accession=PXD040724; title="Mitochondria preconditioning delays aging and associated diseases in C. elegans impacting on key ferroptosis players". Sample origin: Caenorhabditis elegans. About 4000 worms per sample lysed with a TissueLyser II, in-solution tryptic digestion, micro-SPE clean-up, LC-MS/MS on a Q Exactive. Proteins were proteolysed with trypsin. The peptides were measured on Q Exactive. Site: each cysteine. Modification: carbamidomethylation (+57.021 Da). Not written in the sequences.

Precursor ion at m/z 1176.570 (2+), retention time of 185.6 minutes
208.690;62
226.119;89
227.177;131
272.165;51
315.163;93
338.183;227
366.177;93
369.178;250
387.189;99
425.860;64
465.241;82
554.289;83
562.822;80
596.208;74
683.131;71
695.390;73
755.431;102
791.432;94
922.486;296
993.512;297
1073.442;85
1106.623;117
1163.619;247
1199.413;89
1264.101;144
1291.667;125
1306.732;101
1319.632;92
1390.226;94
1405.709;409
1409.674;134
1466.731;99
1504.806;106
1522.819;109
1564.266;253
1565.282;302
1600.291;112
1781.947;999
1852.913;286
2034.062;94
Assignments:
369.178 → b(4)-H2O
387.189 → b(4)
791.432 → y(7)
922.486 → y(8)
993.512 → y(9)
1163.619 → y(11)
1291.667 → y(13)
1405.709 → y(14)
1504.806 → y(15)
1852.913 → y(18)
Candidate: LDGTIGCMVNGAGLAMATMDIIK
Confidence: good
Not ruled out: -
Chemical formula: C98H170N26O32S4
Calculated mass: 2351.1357 Da
Intensity explained: 34%
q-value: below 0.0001
Protein: Succinate--CoA ligase [ADP-forming] subunit beta, mitochondrial (suca-1, P53588)
Taxon: Caenorhabditis elegans
Precursor neutral mass: 2351.125 Da
Residues the ladder does not order: L1-T4, G6-M8, G11-A12, G13-L14, A17-K23